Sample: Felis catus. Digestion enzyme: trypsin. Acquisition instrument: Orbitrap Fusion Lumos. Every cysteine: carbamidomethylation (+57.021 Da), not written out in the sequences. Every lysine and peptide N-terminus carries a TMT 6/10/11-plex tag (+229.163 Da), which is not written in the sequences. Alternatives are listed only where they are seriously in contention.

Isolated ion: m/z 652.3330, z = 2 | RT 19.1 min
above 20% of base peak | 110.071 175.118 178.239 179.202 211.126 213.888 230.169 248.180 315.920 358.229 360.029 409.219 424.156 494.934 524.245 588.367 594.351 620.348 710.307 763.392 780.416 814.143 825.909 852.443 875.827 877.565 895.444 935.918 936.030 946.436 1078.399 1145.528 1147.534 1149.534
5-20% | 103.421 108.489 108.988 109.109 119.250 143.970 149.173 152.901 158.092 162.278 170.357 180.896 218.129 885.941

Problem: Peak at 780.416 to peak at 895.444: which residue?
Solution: The interval measures 115.028 and matches aspartate (D), residue mass 115.027.

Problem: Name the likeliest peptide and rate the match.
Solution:
1) QHVADDYAR, 0.99

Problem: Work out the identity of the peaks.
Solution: y3 = 409.219 | b6 = 895.444 | imm. H = 110.071 | b1 = 358.229 | y1 = 175.118 | y8 = 946.436 | cleaved tag = 230.169 | y4 = 524.245 | y6 = 710.307 | b3 = 594.351 | b5-NH3 = 763.392 | b5 = 780.416 | y1-NH3 = 158.092

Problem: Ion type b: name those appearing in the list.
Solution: b1, b3, b5 and b6.

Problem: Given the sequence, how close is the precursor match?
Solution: Calculated m/z: 652.3333; error: -0.4 ppm.

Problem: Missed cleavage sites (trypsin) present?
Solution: The peptide contains none.